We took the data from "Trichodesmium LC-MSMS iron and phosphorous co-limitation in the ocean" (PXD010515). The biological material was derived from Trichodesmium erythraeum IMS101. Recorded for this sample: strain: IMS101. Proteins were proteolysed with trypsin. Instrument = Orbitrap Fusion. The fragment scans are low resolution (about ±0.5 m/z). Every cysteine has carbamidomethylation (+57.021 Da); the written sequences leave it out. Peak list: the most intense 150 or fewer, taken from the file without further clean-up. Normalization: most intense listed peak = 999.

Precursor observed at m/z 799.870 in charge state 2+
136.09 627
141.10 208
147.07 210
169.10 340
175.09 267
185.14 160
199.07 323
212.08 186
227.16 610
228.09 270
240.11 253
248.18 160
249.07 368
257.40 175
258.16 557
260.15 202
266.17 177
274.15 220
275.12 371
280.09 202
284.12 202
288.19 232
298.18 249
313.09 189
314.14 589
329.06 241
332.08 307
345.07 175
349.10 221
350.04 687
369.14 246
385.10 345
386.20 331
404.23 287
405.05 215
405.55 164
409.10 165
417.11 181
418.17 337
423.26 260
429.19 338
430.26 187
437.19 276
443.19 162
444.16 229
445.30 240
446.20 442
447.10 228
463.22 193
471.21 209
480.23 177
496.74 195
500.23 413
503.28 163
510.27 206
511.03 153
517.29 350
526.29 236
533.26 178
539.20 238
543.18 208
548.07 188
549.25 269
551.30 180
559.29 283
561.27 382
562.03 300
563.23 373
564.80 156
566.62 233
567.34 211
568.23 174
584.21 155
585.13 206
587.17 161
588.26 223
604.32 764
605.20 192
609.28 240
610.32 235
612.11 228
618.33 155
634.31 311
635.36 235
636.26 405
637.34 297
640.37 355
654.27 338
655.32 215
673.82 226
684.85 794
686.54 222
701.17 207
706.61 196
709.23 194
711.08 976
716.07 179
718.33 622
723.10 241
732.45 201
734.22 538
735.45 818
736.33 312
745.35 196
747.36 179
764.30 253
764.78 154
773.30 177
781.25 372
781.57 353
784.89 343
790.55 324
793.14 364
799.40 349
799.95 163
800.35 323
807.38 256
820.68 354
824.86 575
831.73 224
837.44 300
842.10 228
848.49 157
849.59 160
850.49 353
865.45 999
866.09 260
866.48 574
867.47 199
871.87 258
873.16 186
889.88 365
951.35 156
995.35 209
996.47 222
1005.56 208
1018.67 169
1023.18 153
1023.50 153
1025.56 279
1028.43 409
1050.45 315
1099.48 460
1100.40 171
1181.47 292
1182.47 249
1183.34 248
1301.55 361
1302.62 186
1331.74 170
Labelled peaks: y1 +K 147.07, y2 +Q 275.12, y3 +E 404.23, y4 +L 517.29, y5 +S 604.32, y6 +N 718.33, y7 +F 865.45, y8 +Y 1028.43, y9 +A 1099.48, y11 +SD 1301.55, y13^2 +PE 764.30, b2 +AP 169.10, b3 +E 298.18, b4 +S 385.10, b5 +D 500.23, b7 +AY 734.22, b9 +FN 995.35, b3-H2O 280.09, a2 141.10, a6 543.18, prec-H2O^2 790.55, immonium Y 136.09, y5 isotope 605.20, y9 isotope 1100.40, y11 isotope 1302.62
Matches: {"APESDAYFNSLEQK": "99%"}
PTMs: none
Elemental formula: C70H103N17O26